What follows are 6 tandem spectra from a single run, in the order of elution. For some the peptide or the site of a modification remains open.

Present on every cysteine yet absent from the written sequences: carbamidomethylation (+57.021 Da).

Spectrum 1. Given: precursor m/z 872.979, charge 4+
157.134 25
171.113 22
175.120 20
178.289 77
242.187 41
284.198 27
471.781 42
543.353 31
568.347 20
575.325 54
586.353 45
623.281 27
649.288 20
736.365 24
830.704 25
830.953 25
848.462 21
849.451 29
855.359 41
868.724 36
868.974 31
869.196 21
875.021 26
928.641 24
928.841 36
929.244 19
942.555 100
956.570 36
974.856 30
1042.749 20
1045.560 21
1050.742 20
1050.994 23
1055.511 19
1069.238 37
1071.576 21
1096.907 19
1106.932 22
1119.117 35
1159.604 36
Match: VAIANVLKEE(me)GFIEDFKVEGDTKPELELTLK
Confidence: 0.05
Runners-up: VAIANVLKEEGFIE(me)DFKVEGDTKPELELTLK - 0.05; VAIANVLKE(me)EGFIEDFKVEGDTKPELELTLK - 0.05; VAIANVLKEEGFIEDFKVE(me)GDTKPELELTLK - 0.05; none of these - 0.80
Identified fragments, assuming the first:
157.134 25 ?
171.113 22 b2
175.120 20 ?
178.289 77 ?
242.187 41 y2-H2O
284.198 27 b3
471.781 42 y8 2+
543.353 31 ?
568.347 20 b6
575.325 54 ?
586.353 45 y10 2+
623.281 27 ?
649.288 20 ?
736.365 24 ?
830.704 25 ?
830.953 25 ?
848.462 21 ?
849.451 29 ?
855.359 41 ?
868.724 36 p-NH3 4+
868.974 31 p-NH3 4+ iso1
869.196 21 ?
875.021 26 ?
928.641 24 ?
928.841 36 ?
929.244 19 ?
942.555 100 y8
956.570 36 ?
974.856 30 ?
1042.749 20 ?
1045.560 21 y27 3+
1050.742 20 ?
1050.994 23 ?
1055.511 19 ?
1069.238 37 y28 3+
1071.576 21 ?
1096.907 19 ?
1106.932 22 y29 3+
1119.117 35 ?
1159.604 36 b21 2+

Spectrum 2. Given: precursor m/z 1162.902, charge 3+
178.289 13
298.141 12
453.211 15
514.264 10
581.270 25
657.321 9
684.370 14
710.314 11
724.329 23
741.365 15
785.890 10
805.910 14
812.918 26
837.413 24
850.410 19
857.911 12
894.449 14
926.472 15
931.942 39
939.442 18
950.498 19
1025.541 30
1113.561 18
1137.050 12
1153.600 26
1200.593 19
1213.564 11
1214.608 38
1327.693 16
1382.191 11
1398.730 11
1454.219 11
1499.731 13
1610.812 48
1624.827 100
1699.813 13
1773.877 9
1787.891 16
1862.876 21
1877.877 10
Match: RIEDGINQVQCSVAEYPEAITYLLE(me)QYDR
Confidence: 0.90
Runners-up: none
Identified fragments:
178.289 13 ?
298.141 12 int. PEA
453.211 15 y3
514.264 10 b4
581.270 25 y4
657.321 9 b11 2+
684.370 14 b6
710.314 11 ?
724.329 23 y5
741.365 15 b13-H2O 2+
785.890 10 b14 2+
805.910 14 ?
812.918 26 y13 2+
837.413 24 y6
850.410 19 b15 2+
857.911 12 ?
894.449 14 y14 2+
926.472 15 b8
931.942 39 b16 2+
939.442 18 ?
950.498 19 y7
1025.541 30 b9
1113.561 18 y8
1137.050 12 b20 2+
1153.600 26 b10
1200.593 19 ?
1213.564 11 ?
1214.608 38 y9
1327.693 16 y10
1382.191 11 b24 2+
1398.730 11 y11
1454.219 11 ?
1499.731 13 b13
1610.812 48 ?
1624.827 100 y13
1699.813 13 b15
1773.877 9 ?
1787.891 16 y14
1862.876 21 b16
1877.877 10 ?

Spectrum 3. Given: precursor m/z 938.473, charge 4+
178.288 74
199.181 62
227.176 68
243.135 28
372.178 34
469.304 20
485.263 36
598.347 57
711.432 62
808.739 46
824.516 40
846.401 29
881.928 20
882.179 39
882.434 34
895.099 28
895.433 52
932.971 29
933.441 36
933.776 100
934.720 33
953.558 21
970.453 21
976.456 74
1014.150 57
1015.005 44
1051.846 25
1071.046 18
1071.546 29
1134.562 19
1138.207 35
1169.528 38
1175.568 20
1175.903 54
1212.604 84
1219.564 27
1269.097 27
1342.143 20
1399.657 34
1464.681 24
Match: LIIEELLEDGSDPDALYTIEHHLSADDLETLE(me)K
Confidence: 0.15
Runners-up: LIIEELLEDGSDPDALYTIEHHLSADDLE(me)TLEK - 0.15; LIIEELLEDGSDPDALYTIEHHLSAD(me)DLETLEK - 0.05; LIIEELLEDGSDPDALYTIEHHLSADD(me)LETLEK - 0.05; none of these - 0.60
Identified fragments, assuming the first:
178.288 74 ?
199.181 62 a2
227.176 68 b2
243.135 28 int. IE
372.178 34 int. IEE
469.304 20 b4
485.263 36 int. IIEE
598.347 57 b5
711.432 62 b6
808.739 46 y21 3+
824.516 40 b7
846.401 29 ?
881.928 20 y31 4+
882.179 39 y31 4+ iso1
882.434 34 y31 4+ iso2
895.099 28 y24 3+
895.433 52 y24 3+ iso1
932.971 29 y16 2+
933.441 36 y25 3+
933.776 100 y25 3+ iso1
934.720 33 ?
953.558 21 b8
970.453 21 ?
976.456 74 y26 3+
1014.150 57 y27 3+
1015.005 44 ?
1051.846 25 y28 3+
1071.046 18 y18 2+
1071.546 29 y18 2+ iso1
1134.562 19 y10
1138.207 35 ?
1169.528 38 ?
1175.568 20 y31 3+
1175.903 54 y31 3+ iso1
1212.604 84 y21 2+
1219.564 27 ?
1269.097 27 ?
1342.143 20 y24 2+
1399.657 34 y25 2+
1464.681 24 ?

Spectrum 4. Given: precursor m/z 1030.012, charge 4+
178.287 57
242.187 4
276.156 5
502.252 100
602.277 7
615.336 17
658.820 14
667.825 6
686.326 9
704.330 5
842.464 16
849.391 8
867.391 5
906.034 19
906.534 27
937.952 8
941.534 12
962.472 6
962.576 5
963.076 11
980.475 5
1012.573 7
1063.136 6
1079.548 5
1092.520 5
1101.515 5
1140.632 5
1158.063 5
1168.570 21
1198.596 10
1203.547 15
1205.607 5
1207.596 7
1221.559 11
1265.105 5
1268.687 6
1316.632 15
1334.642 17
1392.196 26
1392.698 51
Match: AHW(kyn)STVYLDGSLPDSQIYYLVDASYQQAVNLLPEEK
Confidence: 0.35
Runners-up: none of these - 0.65
Identified fragments:
178.287 57 ?
242.187 4 ?
276.156 5 y2
502.252 100 y4
602.277 7 b11-H2O 2+
615.336 17 y5
658.820 14 b12-H2O 2+
667.825 6 b12 2+
686.326 9 b6
704.330 5 int. PDSQIY
842.464 16 y7
849.391 8 b7
867.391 5 ?
906.034 19 ?
906.534 27 ?
937.952 8 b17 2+
941.534 12 y8
962.472 6 b8
962.576 5 ?
963.076 11 ?
980.475 5 ?
1012.573 7 y9
1063.136 6 ?
1079.548 5 ?
1092.520 5 ?
1101.515 5 ?
1140.632 5 y10
1158.063 5 ?
1168.570 21 ?
1198.596 10 ?
1203.547 15 b11-H2O
1205.607 5 ?
1207.596 7 ?
1221.559 11 b11
1265.105 5 ?
1268.687 6 y11
1316.632 15 b12-H2O
1334.642 17 b12
1392.196 26 y24 2+
1392.698 51 y24 2+ iso1

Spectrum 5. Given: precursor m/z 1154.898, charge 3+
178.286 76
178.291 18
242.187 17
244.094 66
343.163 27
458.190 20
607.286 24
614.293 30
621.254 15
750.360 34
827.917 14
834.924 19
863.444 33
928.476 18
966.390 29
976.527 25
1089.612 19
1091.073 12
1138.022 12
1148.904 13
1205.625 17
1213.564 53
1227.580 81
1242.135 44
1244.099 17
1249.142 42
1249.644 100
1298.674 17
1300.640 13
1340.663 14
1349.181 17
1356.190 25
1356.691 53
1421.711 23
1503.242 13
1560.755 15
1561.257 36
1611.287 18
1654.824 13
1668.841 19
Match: DQVDYMDVSTQQVVSVGASLIPFLE(me)HDDANR
Confidence: 0.20
Runners-up: DQVDYMDVSTQQVVSVGASLIPFLEHD(me)DANR - 0.10; DQVDYMDVSTQQVVSVGASLIPFLEHDD(me)ANR - 0.10; none of these - 0.60
Identified fragments, assuming the first:
178.286 76 ?
178.291 18 ?
242.187 17 ?
244.094 66 b2
343.163 27 b3
458.190 20 b4
607.286 24 ?
614.293 30 y10 2+
621.254 15 b5
750.360 34 ?
827.917 14 ?
834.924 19 y15 2+
863.444 33 ?
928.476 18 ?
966.390 29 b8
976.527 25 ?
1089.612 19 ?
1091.073 12 y20 2+
1138.022 12 ?
1148.904 13 ?
1205.625 17 y22 2+
1213.564 53 ?
1227.580 81 y10
1242.135 44 ?
1244.099 17 ?
1249.142 42 y23 2+
1249.644 100 y23 2+ iso1
1298.674 17 y24 2+
1300.640 13 ?
1340.663 14 y11
1349.181 17 ?
1356.190 25 y25 2+
1356.691 53 y25 2+ iso1
1421.711 23 y26 2+
1503.242 13 y27 2+
1560.755 15 y28 2+
1561.257 36 y28 2+ iso1
1611.287 18 ?
1654.824 13 ?
1668.841 19 y15

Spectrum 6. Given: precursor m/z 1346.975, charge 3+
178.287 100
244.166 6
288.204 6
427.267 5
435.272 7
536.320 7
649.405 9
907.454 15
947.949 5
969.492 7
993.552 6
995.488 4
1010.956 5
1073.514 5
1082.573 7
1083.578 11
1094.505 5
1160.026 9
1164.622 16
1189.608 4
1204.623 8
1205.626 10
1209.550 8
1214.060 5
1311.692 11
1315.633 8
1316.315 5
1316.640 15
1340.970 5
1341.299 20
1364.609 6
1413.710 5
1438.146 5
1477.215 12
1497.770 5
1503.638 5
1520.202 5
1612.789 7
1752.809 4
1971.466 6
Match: KQVAPFLDFDCGENSAIAANNYDWFGNMNVLTFLR isolated at M+1
Confidence: 0.50
Runners-up: KQVAPFLDFDCGEN(deam)SAIAANNYDWFGNMNVLTFLR - 0.20; KQVAPFLDFDCGENSAIAAN(deam)NYDWFGNMNVLTFLR - 0.10; KQVAPFLDFDCGENSAIAANN(deam)YDWFGNMNVLTFLR - 0.05; none of these - 0.15
Identified fragments, assuming the first:
178.287 100 ?
244.166 6 ?
288.204 6 y2
427.267 5 b4
435.272 7 y3
536.320 7 y4
649.405 9 y5
907.454 15 ?
947.949 5 ?
969.492 7 ?
993.552 6 y8
995.488 4 ?
1010.956 5 ?
1073.514 5 y18 2+
1082.573 7 ?
1083.578 11 ?
1094.505 5 ?
1160.026 9 ?
1164.622 16 y10
1189.608 4 ?
1204.623 8 ?
1205.626 10 ?
1209.550 8 ?
1214.060 5 ?
1311.692 11 y11
1315.633 8 ?
1316.315 5 ?
1316.640 15 ?
1340.970 5 p-NH3 3+
1341.299 20 p-NH3 3+ iso1
1364.609 6 ?
1413.710 5 ?
1438.146 5 ?
1477.215 12 ?
1497.770 5 y12
1503.638 5 ?
1520.202 5 ?
1612.789 7 y13
1752.809 4 ?
1971.466 6 ?

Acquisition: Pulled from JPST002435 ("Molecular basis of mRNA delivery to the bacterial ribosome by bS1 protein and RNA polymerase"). Sample: Escherichia coli. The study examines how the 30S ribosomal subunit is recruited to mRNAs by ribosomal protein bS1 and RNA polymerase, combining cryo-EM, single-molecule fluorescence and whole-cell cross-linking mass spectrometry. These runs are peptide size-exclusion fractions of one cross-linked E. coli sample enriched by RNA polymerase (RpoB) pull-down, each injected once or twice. Sample details: fraction: peptide SEC fraction 5. Protease: trypsin. Fragment spectra were generated by HCD and measured on Orbitrap Fusion Lumos.